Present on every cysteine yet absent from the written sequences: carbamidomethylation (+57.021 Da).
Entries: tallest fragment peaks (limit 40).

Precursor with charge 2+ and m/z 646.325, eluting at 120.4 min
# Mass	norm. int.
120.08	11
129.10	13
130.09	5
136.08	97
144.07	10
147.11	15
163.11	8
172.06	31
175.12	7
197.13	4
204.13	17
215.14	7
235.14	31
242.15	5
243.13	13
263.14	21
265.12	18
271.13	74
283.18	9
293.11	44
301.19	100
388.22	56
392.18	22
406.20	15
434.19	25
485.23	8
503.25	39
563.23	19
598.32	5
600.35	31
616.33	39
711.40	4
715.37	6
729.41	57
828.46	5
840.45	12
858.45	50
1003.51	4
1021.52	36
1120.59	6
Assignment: (+42.01)-EVYELLDSPGK (prob. 90%)
Mods: acetylation on the N-terminus
Molecular formula: C58H90N12O21
Theoretical neutral mass: 1290.6343 Da
Matched intensity: 91%
Bonds covered: 10 of 10
Observed mass: 1290.635 Da
Stretches of unproven order: none
Assigned peaks: 147.11 = y(1), 204.13 = y(2), 301.19 = y(3), 388.22 = y(4), 503.25 = y(5), 616.33 = y(6), 729.41 = y(7), 858.45 = y(8), 1021.52 = y(9), 1120.59 = y(10), 172.06 = b(1), 271.13 = b(2), 434.19 = b(3), 563.23 = b(4), 129.10 = y(1)-H2O, 130.09 = y(1)-NH3, 283.18 = y(3)-H2O, 485.23 = y(5)-H2O, 598.32 = y(6)-H2O, 711.40 = y(7)-H2O, 840.45 = y(8)-H2O, 1003.51 = y(9)-H2O, 144.07 = a(1), 243.13 = a(2), 406.20 = a(3), 235.14 = int VY-CO, 263.14 = int VY, 265.12 = int YE-CO, 293.11 = int YE, 392.18 = int VYE, 136.08 = immonium Y

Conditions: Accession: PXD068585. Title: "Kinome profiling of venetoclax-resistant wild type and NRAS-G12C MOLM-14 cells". Sample origin: Homo sapiens. Proteins were digested with trypsin. Fragmentation: HCD; instrument: Q Exactive HF.